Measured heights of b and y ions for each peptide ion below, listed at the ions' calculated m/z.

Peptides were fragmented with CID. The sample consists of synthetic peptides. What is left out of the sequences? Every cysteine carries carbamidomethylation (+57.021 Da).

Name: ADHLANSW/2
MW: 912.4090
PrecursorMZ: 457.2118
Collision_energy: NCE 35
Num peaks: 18
187.071 3 b2
205.097 58 y1
219.111 1 b4++
292.129 47 y2
311.651 1 b6++
324.130 7 b3
355.167 5 b7++
364.180 1 y6++
406.172 12 y3
421.693 2 y7++
437.214 11 b4
477.209 3 y4
508.251 21 b5
590.293 3 y5
622.294 49 b6
709.326 100 b7
727.352 4 y6
842.379 1 y7

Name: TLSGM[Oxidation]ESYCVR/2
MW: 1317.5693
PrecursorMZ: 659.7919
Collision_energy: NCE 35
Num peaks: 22
215.139 10 b2
274.187 7 y2
302.171 4 b3
359.193 3 b4
407.182 1 y6++
434.218 32 y3
480.699 13 y7++
506.228 2 b5
509.210 3 y8++
552.726 100 y9++
597.281 24 y4
609.268 7 y10++
635.271 9 b6
684.313 33 y5
722.303 2 b7
813.356 30 y6
885.366 7 b8
960.391 10 y7
1017.413 33 y8
1045.396 4 b9
1104.445 89 y9
1144.465 8 b10

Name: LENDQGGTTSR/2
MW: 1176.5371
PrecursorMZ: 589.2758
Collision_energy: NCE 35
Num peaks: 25
175.119 4 y1
243.134 25 b2
261.138 1 y5++
262.151 14 y2
289.648 1 y6++
353.678 5 y7++
357.177 7 b3
363.199 26 y3
411.191 1 y8++
464.246 12 y4
468.212 53 y9++
472.204 28 b4
521.268 28 y5
532.734 22 y10++
578.289 98 y6
600.262 9 b5
657.284 6 b6
706.348 43 y7
714.305 6 b7
815.353 8 b8
821.375 29 y8
916.401 6 b9
935.418 100 y9
1003.433 7 b10
1064.460 1 y10

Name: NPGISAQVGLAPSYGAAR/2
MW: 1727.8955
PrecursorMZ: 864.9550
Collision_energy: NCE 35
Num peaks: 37
246.156 1 y2
269.124 1 b3
317.193 1 y3
374.215 3 y4
382.208 3 b4
453.246 1 y9++
469.241 2 b5
531.291 1 y11++
537.278 3 y5
540.278 3 b6
595.320 1 y12++
624.310 2 y6
668.336 8 b7
674.354 1 y14++
721.363 100 y7
759.407 4 y16++
767.405 32 b8
792.400 54 y8
807.934 30 y17++
824.426 8 b9
905.484 11 y9
937.510 27 b10
962.505 72 y10
1008.547 62 b11
1061.574 23 y11
1105.600 1 b12
1189.632 16 y12
1192.632 3 b13
1260.670 8 y13
1347.702 21 y14
1355.695 3 b14
1412.717 1 b15
1460.786 2 y15
1483.754 2 b16
1517.807 1 y16
1554.791 2 b17
1614.860 1 y17

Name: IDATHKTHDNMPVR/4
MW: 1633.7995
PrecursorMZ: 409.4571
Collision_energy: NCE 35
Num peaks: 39
175.119 3 y1
186.124 3 y3++
222.790 1 b6+++
229.118 6 b2
251.644 1 y4++
256.473 1 b7+++
269.635 1 b5++
274.187 1 y2
290.141 1 y7+++
300.155 1 b3
302.159 1 b8+++
308.665 1 y5++
333.682 1 b6++
366.179 1 y6++
366.522 1 y9+++
371.240 30 y3
378.516 4 b10+++
384.206 1 b7++
401.203 4 b4
412.208 1 y10+++
422.196 7 b11+++
445.891 3 y11+++
469.570 25 y12+++
485.232 2 y8++
487.570 3 b13+++
502.281 47 y4
507.912 100 y13+++
538.262 3 b5
549.280 3 y9++
567.270 8 b10++
616.324 2 y5
632.791 2 b11++
666.357 1 b6
668.333 1 y11++
681.317 1 b12++
730.851 1 b13++
731.350 1 y6
868.409 1 y7
969.457 1 y8

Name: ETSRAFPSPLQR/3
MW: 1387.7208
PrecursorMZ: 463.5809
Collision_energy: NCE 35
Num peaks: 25
152.092 1 y2++
175.119 1 y1
231.098 1 b2
257.161 26 y4++
273.138 1 b5++
303.178 2 y2
318.130 1 b3
346.672 11 b6++
349.203 77 y6++
395.198 4 b7++
416.262 12 y3
422.737 5 y7++
438.714 17 b8++
474.231 1 b4
487.241 1 b9++
513.314 52 y4
536.307 1 y9++
545.268 2 b5
579.823 6 y10++
600.346 12 y5
607.812 1 b11++
630.346 2 y11++
692.336 11 b6
697.399 100 y6
876.421 4 b8

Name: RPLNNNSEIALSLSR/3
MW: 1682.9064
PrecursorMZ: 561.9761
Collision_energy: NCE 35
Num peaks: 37
175.119 2 y1
184.126 1 b3++
254.161 1 b2
262.151 19 y2
288.179 3 y5++
298.169 1 b5++
323.698 3 y6++
355.191 2 b6++
367.245 1 b3
375.235 32 y3
380.240 13 y7++
398.707 9 b7++
444.761 5 y8++
462.267 71 y4
463.228 51 b8++
481.288 1 b4
488.277 1 y9++
519.770 100 b9++
545.299 3 y10++
555.289 86 b10++
575.351 62 y5
595.331 1 b5
611.831 100 b11++
646.388 79 y6
655.347 63 b12++
709.374 3 b6
711.889 8 b13++
755.405 19 b14++
759.472 23 y7
764.410 1 y14++
796.406 3 b7
888.515 6 y8
925.449 16 b8
975.547 3 y9
1038.533 5 b9
1109.570 4 b10
1222.654 1 b11

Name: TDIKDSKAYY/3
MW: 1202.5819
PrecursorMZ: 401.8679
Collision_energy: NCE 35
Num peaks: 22
182.081 14 y1
217.082 14 b2
229.634 1 b4++
287.148 1 b5++
316.158 1 y5++
330.166 2 b3
345.145 2 y2
373.671 1 y6++
416.182 1 y3
430.230 1 b8++
437.719 6 y7++
458.261 1 b4
494.261 100 y8++
511.761 19 b9++
551.774 29 y9++
573.288 1 b5
631.309 2 y5
660.320 1 b6
746.336 3 y6
788.415 1 b7
859.452 1 b8
874.430 1 y7

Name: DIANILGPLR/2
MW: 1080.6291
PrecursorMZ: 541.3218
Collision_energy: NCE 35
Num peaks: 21
175.119 2 y1
229.118 9 b2
278.184 1 y5++
288.203 1 y2
300.155 5 b3
334.726 1 y6++
385.256 22 y3
391.748 1 y7++
414.198 9 b4
442.277 100 y4
483.808 2 y9++
527.282 37 b5
555.361 79 y5
640.366 56 b6
668.445 11 y6
697.388 8 b7
782.488 13 y7
794.441 1 b8
853.525 25 y8
907.525 3 b9
966.609 1 y9

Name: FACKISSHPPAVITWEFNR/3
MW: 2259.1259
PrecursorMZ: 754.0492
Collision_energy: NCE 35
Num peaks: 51
219.113 1 b2
254.123 1 b4++
283.140 1 y4++
289.162 2 y2
354.181 1 b6++
376.180 1 y5++
379.143 6 b3
426.704 1 y6++
436.230 9 y3
466.226 5 b8++
483.246 1 y7++
507.238 3 b4
514.753 3 b9++
563.279 3 b10++
565.273 7 y4
568.298 1 y9++
598.798 10 b11++
616.825 4 y10++
620.323 7 b5
648.332 18 b12++
665.351 100 y11++
704.874 15 b13++
707.354 8 b6
733.881 17 y12++
777.397 6 y13++
794.387 4 b7
820.913 8 y14++
848.437 5 b15++
852.400 21 y6
877.455 30 y15++
912.959 3 b16++
931.445 53 b8
941.502 19 y16++
965.484 18 y7
986.493 4 b17++
1021.517 13 y17++
1028.498 2 b9
1043.514 4 b18++
1057.036 3 y18++
1064.552 7 y8
1125.551 1 b10
1135.589 4 y9
1196.588 1 b11
1232.642 12 y10
1295.656 1 b12
1329.695 8 y11
1408.741 1 b13
1466.754 1 y12
1509.788 1 b14
1553.786 1 y13
1640.818 1 y14

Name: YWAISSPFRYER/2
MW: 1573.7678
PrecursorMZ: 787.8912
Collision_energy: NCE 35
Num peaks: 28
304.162 24 y2
350.150 66 b2
421.187 61 b3
434.227 5 y6++
467.225 18 y3
477.743 10 y7++
521.259 10 y8++
534.271 6 b4
577.801 17 y9++
613.320 19 y10++
621.303 4 b5
623.326 3 y4
636.314 1 b10++
700.835 2 b11++
706.359 22 y11++
708.335 3 b6
770.394 38 y5
805.388 1 b7
867.447 28 y6
952.456 2 b8
954.479 9 y7
1041.511 25 y8
1108.557 17 b9
1154.595 6 y9
1225.632 11 y10
1271.621 7 b10
1400.663 100 b11
1411.712 1 y11

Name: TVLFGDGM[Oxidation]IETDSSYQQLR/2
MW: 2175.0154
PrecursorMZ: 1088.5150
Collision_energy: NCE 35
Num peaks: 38
314.207 1 b3
416.262 13 y3
461.276 3 b4
518.297 2 b5
544.320 22 y4
549.265 1 y9++
633.324 7 b6
670.328 1 y11++
690.346 2 b7
707.383 22 y5
772.357 1 y13++
794.416 25 y6
829.870 1 y14++
837.381 11 b8
858.381 17 y15++
881.448 44 y7
931.915 88 y16++
950.465 21 b9
988.457 100 y17++
996.474 31 y8
1037.991 1 y18++
1079.508 11 b10
1097.522 36 y9
1180.555 6 b11
1226.565 64 y10
1295.582 13 b12
1339.649 28 y11
1382.614 7 b13
1469.646 3 b14
1486.684 5 y12
1543.706 22 y13
1632.710 7 b15
1658.733 8 y14
1715.754 22 y15
1760.768 5 b16
1862.823 4 y16
1888.827 2 b17
1975.907 1 y17

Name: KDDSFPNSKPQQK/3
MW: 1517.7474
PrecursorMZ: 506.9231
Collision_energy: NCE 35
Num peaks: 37
147.113 1 y1
180.082 1 b3++
202.119 1 y3++
223.598 1 b4++
244.129 2 b2
250.645 1 y4++
275.171 2 y2
297.132 1 b5++
314.692 1 y5++
345.658 1 b6++
358.208 3 y6++
359.156 4 b3
403.230 1 y3
415.230 1 y7++
446.188 5 b4
446.196 5 b8++
463.756 25 y8++
500.283 47 y4
537.291 4 y9++
580.807 18 y10++
593.257 18 b5
622.799 1 b11++
628.378 4 y5
638.320 27 y11++
686.828 15 b12++
690.309 1 b6
695.833 100 y12++
715.410 7 y6
804.352 5 b7
829.453 3 y7
891.384 5 b8
926.505 6 y8
1019.479 1 b9
1073.574 1 y9
1116.532 1 b10
1160.606 1 y10
1244.591 1 b11